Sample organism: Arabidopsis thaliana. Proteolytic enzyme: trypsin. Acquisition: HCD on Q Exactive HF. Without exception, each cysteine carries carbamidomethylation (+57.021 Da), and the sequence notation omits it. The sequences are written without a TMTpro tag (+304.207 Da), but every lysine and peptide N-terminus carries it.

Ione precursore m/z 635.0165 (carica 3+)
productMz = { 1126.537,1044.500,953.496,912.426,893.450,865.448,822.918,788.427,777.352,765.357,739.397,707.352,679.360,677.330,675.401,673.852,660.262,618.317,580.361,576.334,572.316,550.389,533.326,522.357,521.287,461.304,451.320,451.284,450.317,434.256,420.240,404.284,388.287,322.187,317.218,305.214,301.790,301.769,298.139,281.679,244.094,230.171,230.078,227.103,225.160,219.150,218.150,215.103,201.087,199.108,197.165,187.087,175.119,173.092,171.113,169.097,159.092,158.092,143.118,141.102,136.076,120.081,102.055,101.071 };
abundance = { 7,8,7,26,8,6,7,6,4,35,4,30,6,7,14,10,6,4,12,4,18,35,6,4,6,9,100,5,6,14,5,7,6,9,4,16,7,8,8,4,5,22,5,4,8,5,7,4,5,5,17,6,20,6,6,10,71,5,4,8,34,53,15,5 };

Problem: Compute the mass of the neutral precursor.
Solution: Using (m/z − 1.00728) × 3, the mass is 1902.028 Da.

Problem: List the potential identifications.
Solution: ESN[Deamidated]EFVDNLVK (prob. 95%)

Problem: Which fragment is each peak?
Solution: [(451.320, "y1 +K"), (550.389, "y2 +V"), (434.256, "b1 +E"), (521.287, "b2 +S"), (765.357, "b4 +N[Deamidated]E"), (912.426, "b5 +F"), (102.055, "imm. E"), (120.081, "imm. F"), (305.214, "intact tag")]